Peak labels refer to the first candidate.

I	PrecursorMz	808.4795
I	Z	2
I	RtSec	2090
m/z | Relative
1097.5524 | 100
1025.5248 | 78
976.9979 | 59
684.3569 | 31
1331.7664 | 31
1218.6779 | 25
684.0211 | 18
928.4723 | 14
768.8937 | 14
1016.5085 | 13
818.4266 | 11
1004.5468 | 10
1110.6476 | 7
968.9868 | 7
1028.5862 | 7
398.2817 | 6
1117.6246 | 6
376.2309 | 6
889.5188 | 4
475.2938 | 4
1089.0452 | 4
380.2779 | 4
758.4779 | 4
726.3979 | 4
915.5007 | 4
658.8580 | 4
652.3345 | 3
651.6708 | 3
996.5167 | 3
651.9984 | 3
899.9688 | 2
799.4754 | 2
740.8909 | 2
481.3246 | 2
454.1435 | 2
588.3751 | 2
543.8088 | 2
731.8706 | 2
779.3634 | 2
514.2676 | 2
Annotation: 1331.7664 is y_13, 1218.6779 is y_12, 1004.5468 is y_10, 1028.5862 is b_9, 398.2817 is b_3, 1117.6246 is y_11, 889.5188 is y_9, 475.2938 is y_5, 758.4779 is y_8, 915.5007 is b_8, 799.4754 is parent-18^2+, 588.3751 is y_6
Proposed peptides:
1. K(+57.02)VITLDMGLLVAGTK 45%
2. (+57.02)-KVITLDMGLLVAGTK 30%
The site of the modification is ambiguous.
Observed mass: 1614.944 Da

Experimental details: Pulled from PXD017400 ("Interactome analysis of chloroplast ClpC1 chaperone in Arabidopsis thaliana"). Species of origin: Arabidopsis thaliana. Sample details: material: rosette leaf, StrepTactin affinity eluate. The protease used was trypsin. These spectra were measured on Q Exactive.